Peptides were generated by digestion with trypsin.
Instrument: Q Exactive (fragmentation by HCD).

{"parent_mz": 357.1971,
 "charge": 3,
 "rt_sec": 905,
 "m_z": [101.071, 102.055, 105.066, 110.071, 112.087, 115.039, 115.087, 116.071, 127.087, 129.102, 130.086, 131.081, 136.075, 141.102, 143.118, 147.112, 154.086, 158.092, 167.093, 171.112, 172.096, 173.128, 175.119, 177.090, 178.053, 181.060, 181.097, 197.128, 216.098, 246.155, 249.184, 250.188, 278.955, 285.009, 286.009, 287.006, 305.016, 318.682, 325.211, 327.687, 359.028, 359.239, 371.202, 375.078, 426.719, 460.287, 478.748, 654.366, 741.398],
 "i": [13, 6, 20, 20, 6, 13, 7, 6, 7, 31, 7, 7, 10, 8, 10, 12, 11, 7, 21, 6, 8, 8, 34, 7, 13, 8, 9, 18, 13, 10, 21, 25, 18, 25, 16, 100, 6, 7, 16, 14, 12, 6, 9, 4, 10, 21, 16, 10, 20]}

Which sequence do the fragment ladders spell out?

A precursor at m/z 357.1971 with charge 3+ means a neutral mass of 1068.569 Da.

Here is the y series, read from the C-terminus and starting from water plus a proton (19.018):
y1 175.119: +156.101 = R
y2 246.155: +71.036 = A
y3 359.239: +113.084 = L/I
y4 460.287: +101.048 = T
y5 654.366: +194.079 = H(+57.02)
y6 741.398: +87.032 = S
End of the y ladder to MH+: 328.18 = an unread stretch

Result: {328.18}SH(+57.02)TLAR, incomplete where a mass is shown. Leu and Ile weigh the same, so both are written L.

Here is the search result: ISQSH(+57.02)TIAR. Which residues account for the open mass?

- ISQ: calculated 328.175, observed 328.18
Whole peptide: calculated 1068.568 Da, measured 1068.569.

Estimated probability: 90%
Ion assignments: 101.071 [immonium Q], 110.071 [immonium H], 112.087 [immonium R-NH3], 158.092 [y(1)-NH3], 173.128 [a(2)], 175.119 [y(1)], 246.155 [y(2)], 318.682 [y(5)-H2O^2+], 327.687 [y(5)^2+], 359.239 [y(3)], 371.202 [y(6)^2+], 426.719 [y(7)-NH3^2+], 460.287 [y(4)], 478.748 [y(8)^2+], 654.366 [y(5)], 741.398 [y(6)]